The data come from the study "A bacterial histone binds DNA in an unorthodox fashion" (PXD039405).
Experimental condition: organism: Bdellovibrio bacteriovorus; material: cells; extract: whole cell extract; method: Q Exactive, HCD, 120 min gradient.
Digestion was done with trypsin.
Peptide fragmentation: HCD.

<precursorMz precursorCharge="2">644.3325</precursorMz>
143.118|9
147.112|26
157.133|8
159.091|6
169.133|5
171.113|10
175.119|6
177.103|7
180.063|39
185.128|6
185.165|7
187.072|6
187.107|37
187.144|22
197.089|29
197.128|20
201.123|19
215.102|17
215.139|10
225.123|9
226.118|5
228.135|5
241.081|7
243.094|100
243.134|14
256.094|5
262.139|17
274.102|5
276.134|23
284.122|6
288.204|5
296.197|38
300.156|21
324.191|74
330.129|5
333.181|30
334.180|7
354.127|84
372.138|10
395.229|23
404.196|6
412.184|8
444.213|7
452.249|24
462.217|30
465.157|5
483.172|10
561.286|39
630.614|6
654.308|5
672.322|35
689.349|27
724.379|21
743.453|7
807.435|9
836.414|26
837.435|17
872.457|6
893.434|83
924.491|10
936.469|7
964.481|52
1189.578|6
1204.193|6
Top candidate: [Gln->pyro-Glu]-QLVAGFQVEADK [confident, 99%]
PTMs: cyclisation to pyroglutamate on the N-terminus
Matched intensity: 49%
Measured neutral mass: 1286.650 Da
Stretches of unproven order: Q1-L2, E9-A10
Ions assigned:
147.112,y1 +K
262.139,y2 +D
462.217,y4 +EA
561.286,y5 +V
689.349,y6 +Q
836.414,y7 +F
893.434,y8 +G
964.481,y9 +A
225.123,b2 +[Gln->pyro-Glu]-QL
324.191,b3 +V
395.229,b4 +A
452.249,b5 +G
444.213,y4-H2O
672.322,y6-NH3
197.128,a2
296.197,a3
143.118,int. VA-CO
171.113,int. VA
187.072,int. AD
228.135,int. QV
276.134,int. FQ
300.156,int. VEA